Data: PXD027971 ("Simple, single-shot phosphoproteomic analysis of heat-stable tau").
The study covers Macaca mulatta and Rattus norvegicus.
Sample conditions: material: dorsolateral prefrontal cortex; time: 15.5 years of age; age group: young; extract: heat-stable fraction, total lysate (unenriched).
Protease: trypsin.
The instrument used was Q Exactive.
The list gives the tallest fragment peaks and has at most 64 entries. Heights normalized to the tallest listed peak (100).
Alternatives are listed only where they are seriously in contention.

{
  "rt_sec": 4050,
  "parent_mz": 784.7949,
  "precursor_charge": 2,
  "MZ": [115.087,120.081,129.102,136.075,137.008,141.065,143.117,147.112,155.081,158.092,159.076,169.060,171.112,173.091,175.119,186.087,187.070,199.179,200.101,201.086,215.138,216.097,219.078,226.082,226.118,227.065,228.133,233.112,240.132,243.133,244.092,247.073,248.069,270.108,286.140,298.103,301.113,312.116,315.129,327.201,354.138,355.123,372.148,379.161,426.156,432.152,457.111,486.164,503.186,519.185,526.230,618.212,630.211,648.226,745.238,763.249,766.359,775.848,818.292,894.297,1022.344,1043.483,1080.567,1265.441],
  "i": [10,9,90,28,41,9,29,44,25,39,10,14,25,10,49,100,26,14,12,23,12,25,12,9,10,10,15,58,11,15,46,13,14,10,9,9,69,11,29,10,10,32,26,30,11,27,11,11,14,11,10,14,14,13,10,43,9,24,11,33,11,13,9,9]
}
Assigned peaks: 233.112 y(2); 186.087 b(2); 301.113 b(3); 432.152 b(4); 519.185 b(5); 648.226 b(6); 763.249 b(7); 894.297 b(8); 1022.344 b(9); 1265.441 b(11); 286.140 y(3)-H2O; 169.060 b(2)-NH3; 630.211 b(6)-H2O; 745.238 b(7)-H2O; 158.092 a(2); 315.129 internal QDA; 372.148 internal QQD; 503.186 internal DMQQ
Suggested sequence: NADMSEDMQQDAVD (0.99)
Molecular formula: C59H93N17O29S2 | Precursor error: -0.9 ppm | Backbone bonds with an ion: 10 of 13 | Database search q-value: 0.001 | Neutral mass: 1567.575 Da